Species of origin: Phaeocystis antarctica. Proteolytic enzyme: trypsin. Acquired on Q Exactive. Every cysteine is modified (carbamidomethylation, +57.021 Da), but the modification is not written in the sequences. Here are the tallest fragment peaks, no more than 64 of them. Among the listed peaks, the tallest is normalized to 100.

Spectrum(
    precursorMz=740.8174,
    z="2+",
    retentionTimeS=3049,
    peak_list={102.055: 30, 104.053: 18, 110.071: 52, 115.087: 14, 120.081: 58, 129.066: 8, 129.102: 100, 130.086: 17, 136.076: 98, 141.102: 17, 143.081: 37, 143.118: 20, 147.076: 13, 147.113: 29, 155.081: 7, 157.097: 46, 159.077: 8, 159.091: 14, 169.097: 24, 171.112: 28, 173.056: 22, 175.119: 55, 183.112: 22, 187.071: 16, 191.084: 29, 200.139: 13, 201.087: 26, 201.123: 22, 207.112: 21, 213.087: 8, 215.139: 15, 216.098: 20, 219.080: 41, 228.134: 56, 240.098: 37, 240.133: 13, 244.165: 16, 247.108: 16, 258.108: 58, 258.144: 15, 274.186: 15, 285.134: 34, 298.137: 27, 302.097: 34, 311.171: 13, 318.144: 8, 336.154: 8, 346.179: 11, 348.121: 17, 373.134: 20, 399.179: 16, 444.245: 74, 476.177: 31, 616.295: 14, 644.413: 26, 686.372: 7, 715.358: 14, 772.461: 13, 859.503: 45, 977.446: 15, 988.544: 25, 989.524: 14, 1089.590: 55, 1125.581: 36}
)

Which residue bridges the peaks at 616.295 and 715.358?
A gap of 99.063 fits valine (V), residue mass 99.068.

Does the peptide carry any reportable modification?
No.

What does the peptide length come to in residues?
14 amino acid residues.

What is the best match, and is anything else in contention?
DGEAMDFVGDPAEK
How sure: 0.99

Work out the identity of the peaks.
{"y1": 147.11, "y4": 444.25, "y6": 616.30, "y7": 715.36, "y9": 977.45, "b2": 173.06, "b3": 302.10, "b4": 373.13, "y1-H2O": 129.10, "y1-NH3": 130.09, "y2-H2O": 258.14, "Imm-E": 102.06, "Imm-M": 104.05, "Imm-F": 120.08}